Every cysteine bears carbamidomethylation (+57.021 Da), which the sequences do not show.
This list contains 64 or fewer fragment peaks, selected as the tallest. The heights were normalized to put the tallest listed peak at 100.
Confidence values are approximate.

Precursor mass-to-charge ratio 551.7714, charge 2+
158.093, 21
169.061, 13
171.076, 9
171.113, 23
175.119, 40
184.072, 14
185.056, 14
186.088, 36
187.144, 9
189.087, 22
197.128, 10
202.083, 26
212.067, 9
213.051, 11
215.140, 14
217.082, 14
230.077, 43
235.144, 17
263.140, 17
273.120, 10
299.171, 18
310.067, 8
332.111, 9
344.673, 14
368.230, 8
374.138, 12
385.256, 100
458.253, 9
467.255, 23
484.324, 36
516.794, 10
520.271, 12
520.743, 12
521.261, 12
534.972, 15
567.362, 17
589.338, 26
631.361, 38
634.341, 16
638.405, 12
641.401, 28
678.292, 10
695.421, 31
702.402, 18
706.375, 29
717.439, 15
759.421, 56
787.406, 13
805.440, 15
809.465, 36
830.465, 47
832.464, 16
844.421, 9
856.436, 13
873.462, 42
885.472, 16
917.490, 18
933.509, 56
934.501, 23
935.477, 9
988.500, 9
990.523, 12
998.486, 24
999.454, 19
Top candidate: NDNGAM[Oxidation]VPIR (prob. 50%); NDNGAM[Oxidation]VPLR (prob. 50%)
Assigned peaks, assuming the first: y1 +R = 175.12 | y3 +PI = 385.26 | y4 +V = 484.32 | y5 +M[Oxidation] = 631.36 | y6 +A = 702.40 | y7 +G = 759.42 | y8 +N = 873.46 | b2 +ND = 230.08 | y1-NH3 = 158.09 | y3-NH3 = 368.23 | y5-CH4SO = 567.36 | y7-CH4SO = 695.42 | y8-CH4SO = 809.47 | y8-NH3 = 856.44 | b2-H2O = 212.07 | b2-NH3 = 213.05 | a2 = 202.08
Probable second peptide in the scan: LGQVSVSNATK [z=2] - b2 = 171.11 | b3 = 299.17 | y5 = 520.27 | y7 = 706.38 | y8 = 805.44 | y10 = 990.52

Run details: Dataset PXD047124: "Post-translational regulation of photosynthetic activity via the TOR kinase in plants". The biological source of the sample is Nicotiana benthamiana. Experimental condition: material: leaf; treatment: biotin labelling; time: 30 min; extract: streptavidin enrichment of biotinylated proteins. The peptides result from digestion with trypsin. How were the spectra acquired? On Q Exactive, using HCD.